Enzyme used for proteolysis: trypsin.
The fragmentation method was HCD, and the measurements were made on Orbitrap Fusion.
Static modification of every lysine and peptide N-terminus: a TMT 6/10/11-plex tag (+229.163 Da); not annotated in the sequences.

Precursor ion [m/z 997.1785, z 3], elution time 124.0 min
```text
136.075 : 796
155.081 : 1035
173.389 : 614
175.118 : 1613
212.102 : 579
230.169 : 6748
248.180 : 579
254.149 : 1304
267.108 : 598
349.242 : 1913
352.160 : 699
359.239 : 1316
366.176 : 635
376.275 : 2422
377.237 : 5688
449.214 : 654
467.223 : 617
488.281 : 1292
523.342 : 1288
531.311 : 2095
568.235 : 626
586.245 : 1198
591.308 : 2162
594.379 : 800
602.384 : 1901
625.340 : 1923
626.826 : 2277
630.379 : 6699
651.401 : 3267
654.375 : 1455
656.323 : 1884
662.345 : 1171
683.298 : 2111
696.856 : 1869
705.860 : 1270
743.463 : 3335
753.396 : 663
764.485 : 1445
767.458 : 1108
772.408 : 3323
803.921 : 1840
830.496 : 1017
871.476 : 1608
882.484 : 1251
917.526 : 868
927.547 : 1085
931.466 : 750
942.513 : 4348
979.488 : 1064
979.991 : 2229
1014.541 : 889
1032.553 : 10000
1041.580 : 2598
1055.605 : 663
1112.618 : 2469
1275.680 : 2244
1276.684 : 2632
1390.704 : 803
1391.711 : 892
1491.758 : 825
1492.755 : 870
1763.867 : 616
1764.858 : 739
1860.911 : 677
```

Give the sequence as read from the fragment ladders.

Precursor (3+) at m/z 997.1785: neutral mass 2988.514 Da.

From the C-terminus, the y series, with water plus one proton (19.018) as its origin:
y1 175.118: +156.100 = R
y3 359.239: +184.121 = maybe A + L/I; order not shown
y4 488.281: +129.042 = E
y5 625.340: +137.059 = H
y6 772.408: +147.068 = F
y7 871.476: +99.068 = V
y8 942.513: +71.037 = A
y9 1041.580: +99.067 = V
y10 1112.618: +71.038 = A
y11 1275.680: +163.062 = Y
y12 1390.704: +115.024 = D
y13 1491.758: +101.054 = T
y(n) 1763.867: +272.109 = residues not identified by this step
y(n) 1860.911: +97.044 = P
Intact peptide (MH+) less the final y ion: 1128.61 = residues not identified by this step

b-ion ladder, read starting at the N-terminus, from a single proton (1.007):
b1 377.237: +376.230 = F with the terminal +229.16
b3 531.311: +154.074 = maybe G + P; order not shown
b4 630.379: +99.068 = V
b5 743.463: +113.084 = L/I
b6 830.496: +87.033 = S
b7 917.526: +87.030 = S
b8 1032.553: +115.027 = D

Joining the ladders at b 1032.553 and y 1860.911: 97.06 = P

Reading, N- to C-terminus: F[154.074 Da]VLSSDPP[272.109 Da]TDYAVAVFHE[184.121 Da]R (unresolved stretches are given as masses). L stands for leucine or isoleucine, which have the same mass.

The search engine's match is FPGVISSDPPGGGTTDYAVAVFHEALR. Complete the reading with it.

Gap 154.074 -> PG (154.074)
Gap 272.109 -> GGGT (272.112)
Gap 184.121 -> AL (184.121)
Total: 2988.518 Da calculated, 2988.514 Da from the precursor.

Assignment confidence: 99%
Explained peaks: imm(Y) 136.075, internal-PG 155.081, y1 175.118, internal-PGG 212.102, tag ion 230.169, internal-PGV 254.149, internal-HE 267.108, a1 349.242, y3 359.239, internal-PPGGG 366.176, b1 377.237, internal-PPGGGT 467.223, y4 488.281, b3 531.311, a4 602.384, y5 625.340, b4 630.379, b5 743.463, y6 772.408, b6 830.496, y7 871.476, b7 917.526, y8 942.513, y19 2+ 979.488, y19 2+ iso1 979.991, b8-H2O 1014.541, b8 1032.553, y9 1041.580, y10 1112.618, y11 1275.680, y11 iso1 1276.684, y12 1390.704, y12 iso1 1391.711, y13 1491.758, y13 iso1 1492.755, y17 1763.867, y17 iso1 1764.858, y18 1860.911